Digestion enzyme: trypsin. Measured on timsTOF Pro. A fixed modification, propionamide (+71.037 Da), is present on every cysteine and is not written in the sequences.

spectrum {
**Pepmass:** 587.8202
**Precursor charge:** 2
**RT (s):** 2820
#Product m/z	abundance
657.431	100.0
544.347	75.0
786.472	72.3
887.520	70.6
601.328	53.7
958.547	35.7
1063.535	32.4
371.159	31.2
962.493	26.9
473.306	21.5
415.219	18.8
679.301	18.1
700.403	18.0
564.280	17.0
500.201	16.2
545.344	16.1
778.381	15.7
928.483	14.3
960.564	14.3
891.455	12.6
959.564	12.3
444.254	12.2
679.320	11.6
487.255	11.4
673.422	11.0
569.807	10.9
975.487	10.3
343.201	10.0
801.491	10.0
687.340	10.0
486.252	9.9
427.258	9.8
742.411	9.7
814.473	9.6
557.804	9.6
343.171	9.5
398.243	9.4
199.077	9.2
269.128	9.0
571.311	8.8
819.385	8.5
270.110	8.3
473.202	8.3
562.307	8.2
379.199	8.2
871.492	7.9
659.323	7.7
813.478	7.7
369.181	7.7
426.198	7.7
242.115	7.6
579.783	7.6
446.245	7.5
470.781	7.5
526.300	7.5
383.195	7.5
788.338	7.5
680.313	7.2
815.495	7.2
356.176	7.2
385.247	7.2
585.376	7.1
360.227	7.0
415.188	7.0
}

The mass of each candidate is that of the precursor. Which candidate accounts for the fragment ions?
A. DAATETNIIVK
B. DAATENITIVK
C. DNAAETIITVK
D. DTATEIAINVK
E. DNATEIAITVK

D.

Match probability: 99%
Fragment ions: 270.110 is b3-H2O; 343.201 is y3-NH3; 360.227 is y3; 371.159 is b4-H2O; 415.219 is internal ATEI; 427.258 is internal EIAI; 470.781 is y9-H2O(2+); 473.306 is y4; 500.201 is b5-H2O; 544.347 is y5; 657.431 is y6; 786.472 is y7; 887.520 is y8; 958.547 is y9